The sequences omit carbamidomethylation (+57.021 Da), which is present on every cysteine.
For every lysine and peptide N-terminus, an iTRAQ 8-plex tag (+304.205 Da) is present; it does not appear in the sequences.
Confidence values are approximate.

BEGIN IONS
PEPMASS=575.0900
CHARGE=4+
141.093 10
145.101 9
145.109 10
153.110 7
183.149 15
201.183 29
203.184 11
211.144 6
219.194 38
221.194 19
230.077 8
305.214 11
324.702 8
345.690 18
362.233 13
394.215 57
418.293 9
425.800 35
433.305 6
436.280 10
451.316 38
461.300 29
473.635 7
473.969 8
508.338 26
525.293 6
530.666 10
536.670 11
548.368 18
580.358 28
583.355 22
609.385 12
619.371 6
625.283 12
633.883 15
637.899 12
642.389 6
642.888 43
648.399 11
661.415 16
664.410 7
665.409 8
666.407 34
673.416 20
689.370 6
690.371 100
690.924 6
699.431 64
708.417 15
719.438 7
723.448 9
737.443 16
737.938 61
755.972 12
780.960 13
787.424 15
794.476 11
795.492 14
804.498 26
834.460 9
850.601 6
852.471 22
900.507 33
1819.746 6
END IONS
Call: GVNDPILKDAGTGK (0.99)
Precursor mass error: -9.1 ppm; Share of listed intensity explained: 55%; Neutral mass: 2296.331 Da; Order not shown by the fragments: N3-D4
Peak labels: 451.32 y1 +K, 508.34 y2 +G, 609.39 y3 +T, 666.41 y4 +G, 737.44 y5 +A, 852.47 y6 +D, 642.89 y7²⁺ +K, 699.43 y8²⁺ +L, 755.97 y9²⁺ +I, 804.50 y10²⁺ +P, 536.67 y10³⁺, 362.23 b1 +G, 461.30 b2 +V, 690.37 b4 +ND, 787.42 b5 +P, 900.51 b6 +I, 723.45 b8²⁺ +LK, 780.96 b9²⁺ +D, 648.40 y4-H2O, 324.70 y4-H2O²⁺, 719.44 y5-H2O, 834.46 y6-H2O, 633.88 y7-H2O²⁺, 795.49 y10-H2O²⁺, 433.31 a2, 183.15 internal PI-CO, 211.14 internal PI, 230.08 internal ND, 619.37 internal KDA, 661.42 internal LKD, 305.21 whole tag

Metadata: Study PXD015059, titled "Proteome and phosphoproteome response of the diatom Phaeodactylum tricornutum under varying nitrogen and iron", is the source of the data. The origin of the sample is Phaeodactylum tricornutum. Sample details: material: cells; fraction: fraction 2. Instrument | LTQ Orbitrap Velos.